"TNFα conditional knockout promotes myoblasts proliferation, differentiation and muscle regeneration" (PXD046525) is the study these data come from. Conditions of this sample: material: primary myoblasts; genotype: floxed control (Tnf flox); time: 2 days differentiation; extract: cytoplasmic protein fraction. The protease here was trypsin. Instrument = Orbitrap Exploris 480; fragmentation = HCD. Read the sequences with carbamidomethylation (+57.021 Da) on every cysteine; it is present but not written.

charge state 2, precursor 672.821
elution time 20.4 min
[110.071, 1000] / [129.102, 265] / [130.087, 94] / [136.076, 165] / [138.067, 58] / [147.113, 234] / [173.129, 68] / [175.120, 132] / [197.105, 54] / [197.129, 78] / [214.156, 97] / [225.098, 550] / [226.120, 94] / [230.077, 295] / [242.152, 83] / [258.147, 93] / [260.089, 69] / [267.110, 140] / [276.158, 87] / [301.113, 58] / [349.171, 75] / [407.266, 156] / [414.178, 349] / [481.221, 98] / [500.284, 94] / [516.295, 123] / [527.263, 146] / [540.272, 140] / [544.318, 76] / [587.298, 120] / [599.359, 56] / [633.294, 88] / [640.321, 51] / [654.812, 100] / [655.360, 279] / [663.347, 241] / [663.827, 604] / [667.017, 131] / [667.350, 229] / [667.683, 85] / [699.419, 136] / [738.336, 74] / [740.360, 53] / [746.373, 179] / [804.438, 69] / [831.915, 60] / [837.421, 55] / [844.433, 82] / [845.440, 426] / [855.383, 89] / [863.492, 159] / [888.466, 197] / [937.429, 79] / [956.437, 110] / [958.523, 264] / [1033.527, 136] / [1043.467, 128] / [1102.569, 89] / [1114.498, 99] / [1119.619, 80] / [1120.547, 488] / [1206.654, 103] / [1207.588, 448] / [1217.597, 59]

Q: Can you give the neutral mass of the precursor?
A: 1343.627 Da. Working: subtract the proton mass 1.00728 from the m/z, then multiply by 2.

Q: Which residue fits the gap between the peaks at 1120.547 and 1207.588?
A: Gap: 87.041 | Match: serine (S) | Residue mass: 87.032

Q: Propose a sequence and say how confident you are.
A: HSSGMTLDNINR
Confidence: high, 99%
Lower-ranked matches: none

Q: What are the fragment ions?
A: {"110.071": "H immonium", "663.827": "precursor-H2O++", "225.098": "b2+", "1120.547": "y10+", "1207.588": "y11+", "845.440": "y7+", "1033.527": "y9+", "175.120": "y1+", "516.295": "y4+", "197.105": "a2+"}

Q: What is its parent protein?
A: NADPH-dependent 3-demethoxyubiquinone 3-hydroxylase, mitochondrial (Coq7, P97478), residues 35 to 46.